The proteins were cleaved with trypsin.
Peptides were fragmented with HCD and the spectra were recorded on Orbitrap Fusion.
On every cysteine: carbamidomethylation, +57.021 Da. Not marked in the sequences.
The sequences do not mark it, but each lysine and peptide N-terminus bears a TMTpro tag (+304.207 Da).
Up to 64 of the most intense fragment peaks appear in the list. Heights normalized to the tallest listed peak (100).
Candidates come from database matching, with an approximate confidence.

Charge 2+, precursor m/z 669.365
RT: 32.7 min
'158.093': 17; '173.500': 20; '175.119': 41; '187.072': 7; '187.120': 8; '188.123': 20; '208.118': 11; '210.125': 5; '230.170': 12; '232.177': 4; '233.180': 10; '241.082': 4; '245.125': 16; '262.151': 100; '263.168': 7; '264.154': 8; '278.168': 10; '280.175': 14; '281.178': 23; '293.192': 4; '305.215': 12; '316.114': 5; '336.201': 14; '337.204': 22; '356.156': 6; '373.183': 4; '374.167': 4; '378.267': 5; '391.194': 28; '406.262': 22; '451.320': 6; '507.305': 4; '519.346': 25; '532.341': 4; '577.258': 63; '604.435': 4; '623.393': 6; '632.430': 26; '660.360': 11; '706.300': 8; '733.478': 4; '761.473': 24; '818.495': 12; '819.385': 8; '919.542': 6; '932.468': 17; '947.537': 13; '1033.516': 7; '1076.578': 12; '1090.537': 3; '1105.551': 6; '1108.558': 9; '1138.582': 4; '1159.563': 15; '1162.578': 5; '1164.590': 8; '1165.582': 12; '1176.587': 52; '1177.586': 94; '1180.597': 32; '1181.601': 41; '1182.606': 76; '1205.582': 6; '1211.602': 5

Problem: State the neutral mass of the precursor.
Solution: A neutral mass of 1336.715 Da follows from (m/z − 1.00728) × 2.

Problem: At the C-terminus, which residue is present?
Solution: Arginine (R).

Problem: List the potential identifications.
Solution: TLLEGEESR
Probability correct: 99%
Also possible: nothing close

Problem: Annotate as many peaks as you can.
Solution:
mz,ion
158.093,y1-NH3
175.119,y1
187.072,internal EG
245.125,y2-NH3
262.151,y2
305.215,whole tag
316.114,internal EGE
373.183,y3-H2O
374.167,y3-NH3
378.267,a1
391.194,y3
406.262,b1
519.346,b2
577.258,y5
604.435,a3
632.430,b3
660.360,precursor-H2O^2
706.300,y6
733.478,a4
761.473,b4
818.495,b5
819.385,y7
919.542,a6
932.468,y8
947.537,b6
1076.578,b7

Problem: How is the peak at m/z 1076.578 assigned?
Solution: At m/z 1076.578 the ion is b7, which denotes the first 7 residues (TLLEGEE), charge 1+.